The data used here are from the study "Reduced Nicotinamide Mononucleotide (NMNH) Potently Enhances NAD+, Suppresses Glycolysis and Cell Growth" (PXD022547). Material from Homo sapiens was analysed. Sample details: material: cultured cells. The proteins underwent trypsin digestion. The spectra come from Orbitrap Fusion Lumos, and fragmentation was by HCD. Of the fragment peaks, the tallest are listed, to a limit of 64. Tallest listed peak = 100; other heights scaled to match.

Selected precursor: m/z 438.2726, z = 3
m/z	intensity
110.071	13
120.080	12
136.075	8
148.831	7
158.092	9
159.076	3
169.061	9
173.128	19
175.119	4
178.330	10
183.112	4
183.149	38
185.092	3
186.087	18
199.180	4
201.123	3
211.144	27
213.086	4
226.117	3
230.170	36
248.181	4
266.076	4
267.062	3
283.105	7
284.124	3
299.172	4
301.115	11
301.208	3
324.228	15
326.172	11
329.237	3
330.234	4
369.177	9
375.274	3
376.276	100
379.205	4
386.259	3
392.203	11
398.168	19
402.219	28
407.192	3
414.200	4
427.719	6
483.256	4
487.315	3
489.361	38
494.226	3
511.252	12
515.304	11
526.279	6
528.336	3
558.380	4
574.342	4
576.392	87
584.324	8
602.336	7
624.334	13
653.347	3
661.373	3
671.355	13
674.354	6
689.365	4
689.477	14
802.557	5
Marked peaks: 376.276 [y1 +K(+229.16)], 489.361 [y2 +L], 576.392 [y3 +S], 689.477 [y4 +I], 802.557 [y5 +L], 186.087 [b2 +NA], 301.115 [b3 +D], 398.168 [b4 +P], 511.252 [b5 +I], 624.334 [b6 +L], 558.380 [y3-H2O], 169.061 [b2-NH3], 283.105 [b3-H2O], 494.226 [b5-NH3], 158.092 [a2], 483.256 [a5], 173.128 [internal-IS-CO], 183.112 [internal-IS-H2O], 183.149 [internal-PI-CO], 185.092 [internal-DP-CO], 201.123 [internal-IS], 211.144 [internal-PI], 213.086 [internal-DP], 284.124 [internal-ADP], 324.228 [internal-PIL], 326.172 [internal-DPI], 230.170 [whole tag]
Peptide: NADPILISLK(+229.16), 99%
Mods: a TMT 6/10/11-plex tag on K10
Calculated monoisotopic mass: 1311.7965 Da
Precursor mass error: -0.4 ppm
Explained intensity: 69%
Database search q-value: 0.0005
Source protein: Coronin-1C (CORO1C, Q9ULV4)
Residues: 382-391
Precursor neutral mass: 1311.796 Da